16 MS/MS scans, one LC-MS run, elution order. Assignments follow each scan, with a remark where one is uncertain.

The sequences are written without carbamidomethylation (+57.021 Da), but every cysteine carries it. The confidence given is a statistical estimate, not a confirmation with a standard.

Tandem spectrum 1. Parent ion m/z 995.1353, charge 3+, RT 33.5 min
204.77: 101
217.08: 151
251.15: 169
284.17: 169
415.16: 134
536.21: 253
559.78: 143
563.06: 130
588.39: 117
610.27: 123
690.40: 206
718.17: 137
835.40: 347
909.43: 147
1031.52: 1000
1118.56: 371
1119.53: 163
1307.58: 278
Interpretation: NDNAVQHNNQTASEQTLSPDEGHVLHK
Confidence: possible, 60%
Peak assignments:
- 284.17: y2
- 690.40: y6
- 1031.52: y9
- 1118.56: y10
- 559.78: y10^2+
- 415.16: b4
- 1307.58: b12
- 610.27: b11-NH3^2+
- 217.08: int SE
- 251.15: int LH
- 536.21: int PDEGH

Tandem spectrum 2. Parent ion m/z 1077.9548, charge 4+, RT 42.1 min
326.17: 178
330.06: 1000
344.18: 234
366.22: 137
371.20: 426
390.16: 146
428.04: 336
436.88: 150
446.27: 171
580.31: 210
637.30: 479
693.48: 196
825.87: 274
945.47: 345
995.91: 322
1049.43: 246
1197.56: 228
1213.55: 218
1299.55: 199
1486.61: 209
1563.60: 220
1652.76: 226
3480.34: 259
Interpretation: ELTVHHIDHDHSNNPEDGSNWEM[Oxidation]LCLYCHDHEHSK
Confidence: possible, 60%
Peak assignments:
- 371.20: y3
- 637.30: y5
- 1049.43: y8
- 344.18: b3
- 580.31: b5
- 945.47: b8
- 1197.56: b10
- 326.17: b3-H2O

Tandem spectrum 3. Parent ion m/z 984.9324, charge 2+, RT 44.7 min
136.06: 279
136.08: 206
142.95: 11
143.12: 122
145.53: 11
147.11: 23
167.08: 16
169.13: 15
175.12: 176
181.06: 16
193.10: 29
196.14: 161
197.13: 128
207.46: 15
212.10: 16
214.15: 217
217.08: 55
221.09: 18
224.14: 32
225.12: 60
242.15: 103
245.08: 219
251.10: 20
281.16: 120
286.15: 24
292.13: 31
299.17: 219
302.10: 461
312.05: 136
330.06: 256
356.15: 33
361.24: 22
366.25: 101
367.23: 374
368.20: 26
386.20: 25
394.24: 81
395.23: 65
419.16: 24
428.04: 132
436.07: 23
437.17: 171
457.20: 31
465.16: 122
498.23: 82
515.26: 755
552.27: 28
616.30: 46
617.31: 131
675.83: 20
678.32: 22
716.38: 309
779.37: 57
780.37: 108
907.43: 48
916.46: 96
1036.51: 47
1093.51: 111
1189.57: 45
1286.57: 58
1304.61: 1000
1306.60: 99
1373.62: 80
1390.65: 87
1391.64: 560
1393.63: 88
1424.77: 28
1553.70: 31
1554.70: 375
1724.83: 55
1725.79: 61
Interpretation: DEGYISDTGDAEPEETLK
Confidence: confident, 99%
Calculated mass: 1967.8484 Da; Share of listed intensity explained: 39%
Peak assignments:
- 147.11: y1
- 361.24: y3
- 716.38: y6
- 916.46: y8
- 1189.57: y11
- 1304.61: y12
- 1391.64: y13
- 245.08: b2
- 302.10: b3
- 465.16: b4
- 1286.57: y12-H2O
- 1373.62: y13-H2O
- 217.08: a2
- 437.17: a4
- 356.15: int EPE
- 457.20: int PEET
- 136.08: imm. Y

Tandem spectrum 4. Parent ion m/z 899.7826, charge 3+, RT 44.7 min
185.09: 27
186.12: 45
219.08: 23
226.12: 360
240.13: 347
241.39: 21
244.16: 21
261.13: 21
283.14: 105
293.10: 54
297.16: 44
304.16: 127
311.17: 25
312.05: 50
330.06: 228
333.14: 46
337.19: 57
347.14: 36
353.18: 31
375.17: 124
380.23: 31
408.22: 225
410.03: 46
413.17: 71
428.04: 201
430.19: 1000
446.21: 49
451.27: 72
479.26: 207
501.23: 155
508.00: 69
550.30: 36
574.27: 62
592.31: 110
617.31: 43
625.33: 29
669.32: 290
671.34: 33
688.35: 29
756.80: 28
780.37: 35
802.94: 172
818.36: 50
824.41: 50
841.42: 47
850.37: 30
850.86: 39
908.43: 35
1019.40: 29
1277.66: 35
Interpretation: NLM[Oxidation]AQPAVTAGGAPSPAPAAPAAPAAPQGE
Confidence: probable, 90%
Calculated mass: 2696.3228 Da; Share of listed intensity explained: 66%
Peak assignments:
- 333.14: y3
- 430.19: y4
- 501.23: y5
- 669.32: y7
- 908.43: y10
- 375.17: b3
- 446.21: b4
- 574.27: b5
- 841.42: b8
- 413.17: y4-NH3
- 311.17: b3-CH4SO
- 824.41: b8-NH3
- 226.12: int GAP
- 240.13: int APA
- 283.14: int PQG
- 297.16: int AQP
- 337.19: int PAPA
- 347.14: int M[Oxidation]AQ
- 353.18: int APSP
- 408.22: int PAPAA
- 479.26: int PAAPAA

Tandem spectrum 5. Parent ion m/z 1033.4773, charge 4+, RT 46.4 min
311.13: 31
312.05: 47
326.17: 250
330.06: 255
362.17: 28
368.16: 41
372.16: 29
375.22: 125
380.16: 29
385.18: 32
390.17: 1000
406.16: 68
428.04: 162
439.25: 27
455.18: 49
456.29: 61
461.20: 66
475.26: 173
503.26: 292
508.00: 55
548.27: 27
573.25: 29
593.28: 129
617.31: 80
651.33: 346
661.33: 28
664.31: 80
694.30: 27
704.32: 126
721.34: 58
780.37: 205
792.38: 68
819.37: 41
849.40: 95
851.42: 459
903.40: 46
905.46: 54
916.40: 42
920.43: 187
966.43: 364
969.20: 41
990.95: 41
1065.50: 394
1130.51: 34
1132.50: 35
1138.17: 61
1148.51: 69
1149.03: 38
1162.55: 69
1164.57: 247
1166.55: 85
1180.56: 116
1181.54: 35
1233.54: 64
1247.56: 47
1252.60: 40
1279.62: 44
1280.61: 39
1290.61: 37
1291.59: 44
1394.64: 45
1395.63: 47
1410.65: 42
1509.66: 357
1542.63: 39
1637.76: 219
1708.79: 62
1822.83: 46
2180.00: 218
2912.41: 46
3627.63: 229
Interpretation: LM[Oxidation]EIAQQQHAQQQAGSADAQASNAKDDDVVDAEFEEVK
Confidence: probable, 85%
Other contenders: LM[Oxidation]EIAQQQHAQQQTAGADASANNAKDDDVVDAEFEEVK - unlikely, 5%; LM[Oxidation]EIAQQQHAQQQAGSAEASANNAKDDDVVDAEFEEVK - unlikely, 5%
The fragments do not clearly separate these candidates.
Calculated mass: 4129.8771 Da; Share of listed intensity explained: 69%
Peak assignments (first sequence):
- 375.22: y3
- 651.33: y5
- 326.17: y5^2+
- 780.37: y6
- 851.42: y7
- 966.43: y8
- 1065.50: y9
- 1164.57: y10
- 1279.62: y11
- 1394.64: y12
- 1509.66: y13
- 1637.76: y14
- 819.37: y14^2+
- 1708.79: y15
- 1822.83: y16
- 990.95: y18^2+
- 2180.00: y20
- 390.17: b3
- 503.26: b4
- 548.27: b9^2+
- 1166.55: b10
- 1247.56: b24^2+
- 3627.63: b34
- 903.40: y16-NH3^2+
- 1410.65: y27-NH3^2+
- 372.16: b3-H2O
- 439.25: b4-CH4SO
- 362.17: a3
- 475.26: a4
- 385.18: int QQQ
- 406.16: int EFE
- 461.20: int M[Oxidation]EIA

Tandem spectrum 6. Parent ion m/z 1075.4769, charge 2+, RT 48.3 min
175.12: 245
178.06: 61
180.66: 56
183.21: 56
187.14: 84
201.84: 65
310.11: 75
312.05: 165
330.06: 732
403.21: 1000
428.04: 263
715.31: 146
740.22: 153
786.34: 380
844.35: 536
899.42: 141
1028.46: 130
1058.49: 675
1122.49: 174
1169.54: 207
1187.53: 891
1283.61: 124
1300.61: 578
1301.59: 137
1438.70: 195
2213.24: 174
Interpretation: LTFDGDHLETIENM[Oxidation]DNNR
Confidence: probable, 90%
Calculated mass: 2148.9382 Da; Share of listed intensity explained: 68%
Peak assignments:
- 175.12: y1
- 403.21: y3
- 1122.49: y9
- 786.34: b7
- 899.42: b8
- 1028.46: b9
- 715.31: y6-CH4SO
- 844.35: y7-CH4SO
- 1058.49: y9-CH4SO
- 1187.53: y10-CH4SO
- 1300.61: y11-CH4SO
- 187.14: a2
- 310.11: int GDH

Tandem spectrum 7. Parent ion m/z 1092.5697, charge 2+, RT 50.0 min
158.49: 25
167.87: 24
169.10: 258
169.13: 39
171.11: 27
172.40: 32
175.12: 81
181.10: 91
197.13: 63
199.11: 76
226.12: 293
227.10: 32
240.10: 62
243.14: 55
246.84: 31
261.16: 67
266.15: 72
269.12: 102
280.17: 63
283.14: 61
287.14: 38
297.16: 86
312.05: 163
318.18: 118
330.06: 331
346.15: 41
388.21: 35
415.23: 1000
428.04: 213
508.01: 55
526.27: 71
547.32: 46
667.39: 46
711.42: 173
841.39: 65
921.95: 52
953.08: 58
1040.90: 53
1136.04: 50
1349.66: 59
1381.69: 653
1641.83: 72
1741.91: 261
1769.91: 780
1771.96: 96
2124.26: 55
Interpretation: RVTPVGTPVTEEDFLQPGNK
Confidence: probable, 90%
Calculated mass: 2183.1222 Da; Share of listed intensity explained: 63%
Peak assignments:
- 261.16: y2
- 318.18: y3
- 415.23: y4
- 711.42: b7
- 1381.69: b13
- 1641.83: b15
- 1769.91: b16
- 243.14: y2-H2O
- 526.27: y5-NH3
- 1741.91: a16
- 169.13: int PV-CO
- 171.11: int TP-CO
- 181.10: int TP-H2O
- 197.13: int PV
- 199.11: int TP
- 226.12: int QP
- 269.12: int PGN

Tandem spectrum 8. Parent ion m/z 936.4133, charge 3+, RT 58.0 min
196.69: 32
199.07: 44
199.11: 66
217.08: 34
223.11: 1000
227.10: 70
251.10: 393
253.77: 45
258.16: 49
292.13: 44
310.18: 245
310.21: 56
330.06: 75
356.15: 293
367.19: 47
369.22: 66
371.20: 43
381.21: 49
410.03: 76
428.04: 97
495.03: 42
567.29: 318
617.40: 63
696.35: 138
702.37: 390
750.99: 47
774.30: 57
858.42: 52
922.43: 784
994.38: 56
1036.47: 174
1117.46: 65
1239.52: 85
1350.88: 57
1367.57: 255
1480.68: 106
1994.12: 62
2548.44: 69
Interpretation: SYVDCQDRVDELYQNPEEWAYK
Confidence: probable, 90%
Calculated mass: 2806.2181 Da; Share of listed intensity explained: 62%
Peak assignments:
- 310.18: y2
- 381.21: y3
- 567.29: y4
- 922.43: y7
- 1036.47: y8
- 251.10: b2
- 223.11: a2
- 199.11: int PE-CO
- 227.10: int PE
- 292.13: int YQ
- 356.15: int PEE
- 371.20: int DRV

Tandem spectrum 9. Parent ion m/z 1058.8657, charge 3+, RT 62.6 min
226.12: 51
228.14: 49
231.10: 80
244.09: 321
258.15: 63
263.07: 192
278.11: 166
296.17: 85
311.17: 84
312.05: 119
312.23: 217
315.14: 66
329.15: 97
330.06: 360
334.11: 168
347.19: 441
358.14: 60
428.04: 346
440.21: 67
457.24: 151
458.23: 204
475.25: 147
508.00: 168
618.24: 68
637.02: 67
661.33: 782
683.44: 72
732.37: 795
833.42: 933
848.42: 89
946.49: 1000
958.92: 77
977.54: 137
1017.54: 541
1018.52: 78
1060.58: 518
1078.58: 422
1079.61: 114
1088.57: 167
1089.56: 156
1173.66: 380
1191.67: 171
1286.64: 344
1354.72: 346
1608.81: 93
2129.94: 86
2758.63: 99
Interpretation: IVVIQDHTATLYNEGGIDM[Oxidation]AALTAWQAEK
Confidence: probable, 90%
Calculated mass: 3173.5703 Da; Share of listed intensity explained: 79%
Peak assignments:
- 347.19: y3
- 475.25: y4
- 661.33: y5
- 732.37: y6
- 833.42: y7
- 946.49: y8
- 1017.54: y9
- 1088.57: y10
- 312.23: b3
- 977.54: b9
- 1078.58: b10
- 1191.67: b11
- 1354.72: b12
- 258.15: y2-H2O
- 457.24: y4-H2O
- 458.23: y4-NH3
- 1286.64: y12-CH4SO
- 1060.58: b10-H2O
- 1173.66: b11-H2O
- 228.14: int GGI
- 244.09: int QD
- 263.07: int DM[Oxidation]
- 278.11: int YN
- 315.14: int WQ
- 329.15: int QAE
- 334.11: int DM[Oxidation]A
- 358.14: int NEGG

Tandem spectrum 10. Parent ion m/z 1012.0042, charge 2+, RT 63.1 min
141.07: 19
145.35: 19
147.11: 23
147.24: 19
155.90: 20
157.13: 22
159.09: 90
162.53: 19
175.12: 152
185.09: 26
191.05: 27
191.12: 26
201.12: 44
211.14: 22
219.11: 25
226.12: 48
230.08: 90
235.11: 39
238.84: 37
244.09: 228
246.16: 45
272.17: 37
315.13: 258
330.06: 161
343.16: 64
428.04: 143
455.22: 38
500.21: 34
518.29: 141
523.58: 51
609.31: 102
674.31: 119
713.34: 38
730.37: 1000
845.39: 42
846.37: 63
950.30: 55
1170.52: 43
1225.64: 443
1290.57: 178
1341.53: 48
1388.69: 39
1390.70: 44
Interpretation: AFSTEVYPIGIDPDEITR
Confidence: probable, 90%
Calculated mass: 2021.9946 Da; Share of listed intensity explained: 48%
Peak assignments:
- 175.12: y1
- 518.29: y4
- 730.37: y6
- 845.39: y7
- 1225.64: y11
- 1388.69: y12
- 219.11: b2
- 1390.70: b13
- 713.34: y6-NH3
- 191.12: a2
- 211.14: int PI
- 235.11: int FS

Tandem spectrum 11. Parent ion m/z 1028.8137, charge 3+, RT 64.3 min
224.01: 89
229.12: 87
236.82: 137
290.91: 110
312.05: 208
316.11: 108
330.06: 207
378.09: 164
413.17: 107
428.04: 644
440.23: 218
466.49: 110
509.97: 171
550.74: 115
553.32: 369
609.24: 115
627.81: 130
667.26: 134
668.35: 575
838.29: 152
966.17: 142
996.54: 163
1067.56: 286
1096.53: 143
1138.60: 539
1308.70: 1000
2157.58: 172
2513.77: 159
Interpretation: IVDDM[Oxidation]FETM[Oxidation]YAEEGIGLAATQVDIHQR
Confidence: probable, 90%
Calculated mass: 3083.4216 Da; Share of listed intensity explained: 51%
Peak assignments:
- 440.23: y3
- 553.32: y4
- 668.35: y5
- 996.54: y8
- 1067.56: y9
- 1138.60: y10
- 1308.70: y12
- 229.12: int DI
- 316.11: int EEG

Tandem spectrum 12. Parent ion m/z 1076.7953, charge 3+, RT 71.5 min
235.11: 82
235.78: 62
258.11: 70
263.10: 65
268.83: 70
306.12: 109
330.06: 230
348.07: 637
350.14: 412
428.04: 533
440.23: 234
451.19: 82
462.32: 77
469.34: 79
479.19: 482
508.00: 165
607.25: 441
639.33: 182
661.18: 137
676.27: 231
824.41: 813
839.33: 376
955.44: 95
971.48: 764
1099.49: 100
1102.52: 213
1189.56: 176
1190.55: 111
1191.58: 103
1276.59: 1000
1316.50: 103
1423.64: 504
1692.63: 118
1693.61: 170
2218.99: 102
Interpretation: [Gln->pyro-Glu]-QTHEQSYSQQDFDDIFSSMFGQQAHQR
Confidence: probable, 90%
Calculated mass: 3227.3639 Da; Share of listed intensity explained: 66%
Peak assignments:
- 440.23: y3
- 639.33: y5
- 824.41: y7
- 971.48: y8
- 1102.52: y9
- 1276.59: y11
- 1423.64: y12
- 350.14: b3
- 479.19: b4
- 607.25: b5
- 1692.63: b14
- 676.27: b6-H2O
- 839.33: b7-H2O
- 451.19: a4
- 235.11: int FS
- 258.11: int EQ
- 263.10: int DF

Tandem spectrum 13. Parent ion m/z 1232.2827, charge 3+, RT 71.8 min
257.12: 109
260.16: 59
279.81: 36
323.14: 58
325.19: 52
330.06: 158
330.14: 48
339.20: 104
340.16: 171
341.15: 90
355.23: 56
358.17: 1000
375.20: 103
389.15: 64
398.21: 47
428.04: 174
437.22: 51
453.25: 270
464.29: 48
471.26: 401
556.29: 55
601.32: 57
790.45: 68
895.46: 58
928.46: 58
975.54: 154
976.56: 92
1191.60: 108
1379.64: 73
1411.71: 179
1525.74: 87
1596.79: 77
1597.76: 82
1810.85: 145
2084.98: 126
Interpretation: TQQILSQNPQLNFVCIDVANGYSEHFVQFVAK
Confidence: probable, 90%
Calculated mass: 3693.8250 Da; Share of listed intensity explained: 72%
Peak assignments:
- 464.29: y4
- 975.54: y8
- 1191.60: y10
- 1411.71: y12
- 1525.74: y13
- 1596.79: y14
- 1810.85: y16
- 358.17: b3
- 471.26: b4
- 340.16: b3-H2O
- 341.15: b3-NH3
- 453.25: b4-H2O
- 895.46: b8-H2O
- 257.12: int QQ
- 330.14: int SQN
- 339.20: int PQL
- 355.23: int QIL
- 375.20: int LNF
- 389.15: int CID

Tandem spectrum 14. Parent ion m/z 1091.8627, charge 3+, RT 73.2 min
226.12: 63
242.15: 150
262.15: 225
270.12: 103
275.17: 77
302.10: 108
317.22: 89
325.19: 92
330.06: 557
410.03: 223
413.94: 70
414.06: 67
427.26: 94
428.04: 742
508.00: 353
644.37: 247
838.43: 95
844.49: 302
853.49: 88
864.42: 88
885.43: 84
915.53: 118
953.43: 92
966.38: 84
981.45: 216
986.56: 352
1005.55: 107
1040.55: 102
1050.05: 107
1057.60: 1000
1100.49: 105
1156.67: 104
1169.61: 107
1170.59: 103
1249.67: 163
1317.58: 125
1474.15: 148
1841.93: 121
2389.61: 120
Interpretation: DSSQPAGTVHDM[Oxidation]GVFASLDDAVAAATVAQQGLK
Confidence: possible, 60%
Peak assignments:
- 317.22: y3
- 644.37: y6
- 844.49: y8
- 915.53: y9
- 986.56: y10
- 1057.60: y11
- 1156.67: y12
- 427.26: y4-H2O
- 1100.49: b22-NH3^2+
- 226.12: int PAG
- 242.15: int AVA
- 302.10: int DDA

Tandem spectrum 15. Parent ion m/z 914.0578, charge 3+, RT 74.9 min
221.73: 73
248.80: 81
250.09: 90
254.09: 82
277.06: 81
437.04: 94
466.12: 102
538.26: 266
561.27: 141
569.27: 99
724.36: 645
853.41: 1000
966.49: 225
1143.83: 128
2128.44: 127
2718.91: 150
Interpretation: YEDESMNVGDYVEDQIESVTFDR
Confidence: possible, 45%
Other contenders: FEDESM[Oxidation]NVGDYVEDQIESVTFDR - unlikely, 10%
The fragments do not clearly separate these candidates.
Peak assignments (first sequence):
- 538.26: y4
- 724.36: y6
- 853.41: y7
- 966.49: y8

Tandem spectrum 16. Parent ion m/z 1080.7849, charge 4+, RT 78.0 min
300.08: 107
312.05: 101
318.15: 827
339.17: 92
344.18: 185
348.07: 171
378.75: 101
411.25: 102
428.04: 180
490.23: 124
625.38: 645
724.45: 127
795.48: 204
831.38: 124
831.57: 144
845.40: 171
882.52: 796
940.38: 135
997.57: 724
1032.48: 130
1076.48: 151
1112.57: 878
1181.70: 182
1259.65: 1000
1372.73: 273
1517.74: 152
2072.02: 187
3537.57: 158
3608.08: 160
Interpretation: TGVSEEELTEIVGLGMIEPHQPQADTWLFDDSAVTIVHR
Confidence: possible, 60%
Peak assignments:
- 411.25: y3
- 625.38: y5
- 724.45: y6
- 795.48: y7
- 882.52: y8
- 1112.57: y10
- 1259.65: y11
- 1372.73: y12
- 845.40: b8

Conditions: Peptides were generated by digestion with trypsin.